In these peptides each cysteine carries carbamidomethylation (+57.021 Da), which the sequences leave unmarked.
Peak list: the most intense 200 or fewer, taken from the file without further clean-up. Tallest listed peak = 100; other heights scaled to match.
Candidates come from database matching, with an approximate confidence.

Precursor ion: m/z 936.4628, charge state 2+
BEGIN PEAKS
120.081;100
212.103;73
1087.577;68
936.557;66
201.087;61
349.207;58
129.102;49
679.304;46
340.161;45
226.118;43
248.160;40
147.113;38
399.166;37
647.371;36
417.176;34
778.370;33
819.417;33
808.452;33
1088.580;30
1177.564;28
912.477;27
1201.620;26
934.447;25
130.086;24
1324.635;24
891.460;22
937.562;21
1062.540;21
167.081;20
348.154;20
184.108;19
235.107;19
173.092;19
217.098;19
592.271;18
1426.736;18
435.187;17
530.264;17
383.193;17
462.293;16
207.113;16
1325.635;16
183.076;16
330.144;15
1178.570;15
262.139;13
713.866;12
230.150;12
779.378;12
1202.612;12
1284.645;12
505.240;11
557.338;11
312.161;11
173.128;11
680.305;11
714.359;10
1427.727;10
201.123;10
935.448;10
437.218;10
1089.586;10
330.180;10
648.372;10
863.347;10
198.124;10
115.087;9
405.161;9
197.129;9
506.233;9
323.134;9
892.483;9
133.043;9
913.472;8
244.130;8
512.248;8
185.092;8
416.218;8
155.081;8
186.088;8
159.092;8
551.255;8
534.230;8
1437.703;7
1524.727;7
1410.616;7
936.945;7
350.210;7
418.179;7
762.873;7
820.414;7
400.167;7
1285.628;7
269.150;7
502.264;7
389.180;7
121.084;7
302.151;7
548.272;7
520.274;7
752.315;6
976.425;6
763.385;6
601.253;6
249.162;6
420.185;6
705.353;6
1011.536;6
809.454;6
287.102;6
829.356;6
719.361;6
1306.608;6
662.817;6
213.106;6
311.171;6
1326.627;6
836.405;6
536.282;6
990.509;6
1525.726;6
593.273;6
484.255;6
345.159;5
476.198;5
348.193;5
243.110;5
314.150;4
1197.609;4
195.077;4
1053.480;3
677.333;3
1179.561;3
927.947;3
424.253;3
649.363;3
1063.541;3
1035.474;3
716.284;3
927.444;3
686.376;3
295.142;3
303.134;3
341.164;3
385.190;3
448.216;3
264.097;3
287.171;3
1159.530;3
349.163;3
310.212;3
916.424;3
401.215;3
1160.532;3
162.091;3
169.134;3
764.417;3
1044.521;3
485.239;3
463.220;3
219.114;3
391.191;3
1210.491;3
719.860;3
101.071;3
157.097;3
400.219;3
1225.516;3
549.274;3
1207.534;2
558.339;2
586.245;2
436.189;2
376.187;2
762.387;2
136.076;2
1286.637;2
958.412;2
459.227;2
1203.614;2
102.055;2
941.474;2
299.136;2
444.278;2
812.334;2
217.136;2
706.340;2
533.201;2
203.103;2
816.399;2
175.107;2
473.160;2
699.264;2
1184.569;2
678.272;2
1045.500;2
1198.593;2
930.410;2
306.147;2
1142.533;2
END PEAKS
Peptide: EAFSLFDKDGDGQITTK
Confidence in the match: 0.90
Other candidates: none close
Modifications: none
Theoretical neutral mass: 1870.8949 Da
Mass error: +8.6 ppm
Share of listed intensity explained: 45%
Backbone bonds with an ion: 14 of 16
From protein: Calmodulin (cmd-1, P61859)
Location: 15-31
Residues the ladder does not order: E1-A2, G12-Q13
Peak annotations:
Imm-F 120.081
b2 201.087
y3 349.207
y1-H2O 129.102
y2 248.160
y1 147.113
y6 647.371
b4-H2O 417.176
y8 819.417
y11 1177.564
y9 934.447
y1-NH3 130.086
y12 1324.635
y10 1062.540
b3 348.154
int(FS) 235.107
a2 173.092
int(FS-H2O) 217.098
b4 435.187
b5-H2O 530.264
y4 462.293
int(FS-CO) 207.113
y12 13C 1325.635
b2-H2O 183.076
b3-H2O 330.144
y11 13C 1178.570
y2-H2O 230.150
int(SL-CO) 173.128
int(SL) 201.123
y9 13C 935.448
int(FSL-H2O) 330.180
y6 13C 648.372
int(DK) 244.130
int(TT-H2O) 185.092
int(GQ) 186.088
y13 1437.703
b13 1410.616
y3 13C 350.210
b4-H2O 13C 418.179
y14 2+ 762.873
y8 13C 820.414
Imm-F 13C 121.084
b5 548.272
a5 520.274
y2 13C 249.162
y13 2+ 719.361
y12-H2O 1306.608
y12 2+ 662.817
y12 13C2 1326.627
y15 2+ 836.405
int(FSL) 348.193
b9 1053.480
b6-H2O 677.333
p-H2O 2+ 13C 927.947
y10 13C 1063.541
b9-H2O 1035.474
p-H2O 2+ 927.444
y9-H2O 916.424
y10-H2O 1044.521
int(SLFD) 463.220
int(AF) 219.114
y13 2+ 13C 719.860
Imm-Q 101.071
int(GQIT) 400.219
b11 1225.516
b5 13C 549.274
b11-H2O 1207.534
b4 13C 436.189
int(LFD) 376.187
y7 762.387
a1 102.055
y4-H2O 444.278
int(TT) 203.103
int(TT-CO) 175.107
y10-NH3 1045.500

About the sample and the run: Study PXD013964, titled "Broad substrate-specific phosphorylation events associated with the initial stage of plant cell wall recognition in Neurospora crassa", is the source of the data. The sample analysed here came from Neurospora crassa. The sample: strain: FGSC 2489; genotype: wild type; medium: Vogel's salts, pre-grown on 2% sucrose; treatment: glucomannodextrins; dose: 2 mM; time: 2 minute. Digest: trypsin. The mass spectrometer was Q Exactive.